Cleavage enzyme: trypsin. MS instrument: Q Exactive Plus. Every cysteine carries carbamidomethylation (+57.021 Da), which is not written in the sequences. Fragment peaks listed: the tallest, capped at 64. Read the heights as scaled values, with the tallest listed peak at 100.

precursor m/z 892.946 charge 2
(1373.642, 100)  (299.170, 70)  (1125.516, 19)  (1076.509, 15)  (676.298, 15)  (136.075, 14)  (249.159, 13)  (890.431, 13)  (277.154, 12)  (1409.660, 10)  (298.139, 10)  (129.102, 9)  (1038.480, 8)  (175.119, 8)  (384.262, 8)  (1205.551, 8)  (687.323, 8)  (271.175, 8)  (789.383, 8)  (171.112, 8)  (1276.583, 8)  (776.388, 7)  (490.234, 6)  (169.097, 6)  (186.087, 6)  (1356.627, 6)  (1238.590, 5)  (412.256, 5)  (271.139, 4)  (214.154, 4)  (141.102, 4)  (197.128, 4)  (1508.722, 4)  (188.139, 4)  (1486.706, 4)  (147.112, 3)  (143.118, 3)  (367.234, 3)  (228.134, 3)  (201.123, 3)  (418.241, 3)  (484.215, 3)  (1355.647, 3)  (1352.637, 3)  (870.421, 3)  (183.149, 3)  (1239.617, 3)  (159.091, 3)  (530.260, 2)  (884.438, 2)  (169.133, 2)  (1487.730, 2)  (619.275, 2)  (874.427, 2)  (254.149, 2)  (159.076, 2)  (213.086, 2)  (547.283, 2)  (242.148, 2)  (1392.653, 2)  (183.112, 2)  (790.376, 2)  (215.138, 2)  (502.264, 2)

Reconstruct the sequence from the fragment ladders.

The precursor at m/z 892.946, charge 2+, has a neutral mass of 1783.877 Da.

y series, C-terminal end first, starting from the mass of water plus a proton (19.018):
y1 175.119: +156.101 = R
y ion 490.234: +315.115 = a gap that may be E + W (this step gives no order)
y ion 619.275: +129.041 = E
y ion 676.298: +57.023 = G
y ion 789.383: +113.085 = L/I
y ion 890.431: +101.048 = T
y ion 1076.509: +186.078 = W
y ion 1205.551: +129.042 = E
y ion 1276.583: +71.032 = A
y ion 1373.642: +97.059 = P
The whole peptide (MH+) lies 411.24 above the last y ion, matching a stretch of undetermined residues

b series, read from the N-terminus, beginning at a proton (1.007):
b2 171.112: +170.105 = a gap that may be A + V, or G + L/I (this step gives no order)
b3 299.170: +128.058 = Q
b4 412.256: +113.086 = L/I

What the steps support is (170.105 Da)QLPAEWTLGE(315.115 Da)R; they leave the rest open. L is written for L/I.

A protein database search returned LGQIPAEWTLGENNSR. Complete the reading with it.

170.105 = LG (calculated 170.106)
315.115 = NNS (calculated 315.118)
The peptide's calculated mass is 1783.885 Da.

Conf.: high
Assigned peaks:
ion	m/z
internal PA-CO	141.10
a2	143.12
imm(W)	159.09
internal PA	169.10
b2	171.11
y1	175.12
internal GQ	186.09
internal TL-H2O	197.13
internal QI-CO	214.15
internal TL	215.14
internal QI	242.15
a3	271.18
internal PAE	298.14
b3	299.17
a4	384.26
b4	412.26
internal PAEW	484.22
y4	490.23
internal EWTL	530.26
y5	619.28
y6	676.30
y12^2	687.32
y7	789.38
parent-NH3^2	884.44
y8	890.43
y9	1076.51
y10	1205.55
y11	1276.58
y12	1373.64
Further peaks fit a co-eluting peptide: LYVGNLSFDTQEGSVR/2 at m/z 892.95, with b2 277.15, y4 418.24, b5 547.28, y7 776.39, y9 1038.48, y10 1125.52, y11 1238.59, y12 1352.64, y13 1409.66, y14 1508.72